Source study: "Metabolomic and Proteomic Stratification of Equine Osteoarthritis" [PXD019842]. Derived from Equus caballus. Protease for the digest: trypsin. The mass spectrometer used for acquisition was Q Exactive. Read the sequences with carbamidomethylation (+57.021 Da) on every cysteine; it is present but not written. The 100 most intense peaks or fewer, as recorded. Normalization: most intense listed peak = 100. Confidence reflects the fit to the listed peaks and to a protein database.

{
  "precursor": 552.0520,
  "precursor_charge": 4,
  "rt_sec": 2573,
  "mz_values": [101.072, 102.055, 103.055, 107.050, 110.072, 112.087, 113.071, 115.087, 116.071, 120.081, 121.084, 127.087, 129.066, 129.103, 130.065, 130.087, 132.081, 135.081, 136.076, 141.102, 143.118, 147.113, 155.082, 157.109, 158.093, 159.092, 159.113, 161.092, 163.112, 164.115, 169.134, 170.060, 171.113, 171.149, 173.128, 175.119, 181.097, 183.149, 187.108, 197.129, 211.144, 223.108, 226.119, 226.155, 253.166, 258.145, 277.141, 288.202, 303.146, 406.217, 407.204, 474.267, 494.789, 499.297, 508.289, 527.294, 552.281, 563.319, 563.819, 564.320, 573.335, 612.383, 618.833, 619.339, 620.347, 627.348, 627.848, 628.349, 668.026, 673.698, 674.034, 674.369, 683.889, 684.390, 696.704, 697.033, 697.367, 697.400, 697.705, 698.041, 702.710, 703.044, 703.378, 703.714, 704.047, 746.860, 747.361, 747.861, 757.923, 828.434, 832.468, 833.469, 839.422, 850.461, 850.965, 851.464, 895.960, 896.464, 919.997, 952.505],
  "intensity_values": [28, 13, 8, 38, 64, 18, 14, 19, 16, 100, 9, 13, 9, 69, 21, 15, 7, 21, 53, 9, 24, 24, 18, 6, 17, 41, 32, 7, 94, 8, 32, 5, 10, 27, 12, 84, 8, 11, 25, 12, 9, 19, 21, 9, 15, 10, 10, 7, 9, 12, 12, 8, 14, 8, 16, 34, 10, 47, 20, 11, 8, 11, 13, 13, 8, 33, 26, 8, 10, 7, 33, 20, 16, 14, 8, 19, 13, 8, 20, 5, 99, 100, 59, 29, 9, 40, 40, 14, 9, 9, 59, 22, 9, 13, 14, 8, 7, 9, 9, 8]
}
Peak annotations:
175.12,y1 +R
288.20,y2 +I
508.29,y4 +GY
832.47,y7 +PQV
494.79,y8²⁺ +R
563.32,y9²⁺ +H
627.35,y10²⁺ +Q
683.89,y11²⁺ +L
850.46,y13²⁺ +WF
619.34,y14³⁺ +R
673.70,y15³⁺ +Y
702.71,y16³⁺ +S
187.11,b2 +VS
839.42,b6
952.51,b7 +L
157.11,y1-H2O
158.09,y1-NH3
618.83,y10-NH3²⁺
920.00,y14-NH3²⁺
159.11,a2
226.12,int. PQ
407.20,int. SYR
101.07,Q immonium
110.07,H immonium
112.09,R-NH3 immonium
120.08,F immonium
136.08,Y immonium
159.09,W immonium
121.08,F immonium iso1
563.82,y9²⁺ iso1
564.32,y9²⁺ iso2
627.85,y10²⁺ iso1
628.35,y10²⁺ iso2
684.39,y11²⁺ iso1
703.04,y16³⁺ iso1
703.38,y16³⁺ iso2
703.71,y16³⁺ iso3
833.47,y7 iso1
850.97,y13²⁺ iso1
851.46,y13²⁺ iso2
Top hit: VSYRWFLQHRPQVGYIR [secure, 99%]
Modified residues: none | Monoisotopic mass: 2204.1756 Da | Error: +1.5 ppm | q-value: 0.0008 | Species: Equus caballus | Neutral mass: 2204.179 Da